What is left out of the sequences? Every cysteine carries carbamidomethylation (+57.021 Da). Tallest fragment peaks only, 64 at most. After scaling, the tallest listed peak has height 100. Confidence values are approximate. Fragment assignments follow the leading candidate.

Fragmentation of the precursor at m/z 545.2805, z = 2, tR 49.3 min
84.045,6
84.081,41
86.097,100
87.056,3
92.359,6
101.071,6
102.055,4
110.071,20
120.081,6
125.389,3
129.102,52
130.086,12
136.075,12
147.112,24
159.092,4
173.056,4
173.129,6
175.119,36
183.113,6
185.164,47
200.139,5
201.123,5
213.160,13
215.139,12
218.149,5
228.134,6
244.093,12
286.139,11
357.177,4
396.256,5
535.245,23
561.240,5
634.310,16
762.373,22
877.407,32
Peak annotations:
175.12 → y1 +R
535.25 → y5
634.31 → y6 +V
762.37 → y8 +GA
877.41 → y9 +D
213.16 → b2 +VL
185.16 → a2
173.06 → int DG
228.13 → int GAV
244.09 → int DGA
286.14 → int LDG
357.18 → int LDGA
86.10 → L/I immonium
Sequence: VLDGAVGTSDR
Chance of being right: 99%
Modified residues: none
Calculated mass: 1088.5462 Da
Mass error: +0.2 ppm
Explained intensity: 57%
Bond coverage: 5 of 10
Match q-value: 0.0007

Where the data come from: organism=Glycine max. Sample conditions: material: leaf; setting: growth chamber, vermiculite; time: 28 days after planting. The proteins had been digested by trypsin. Mass spectrometer used: Q Exactive HF.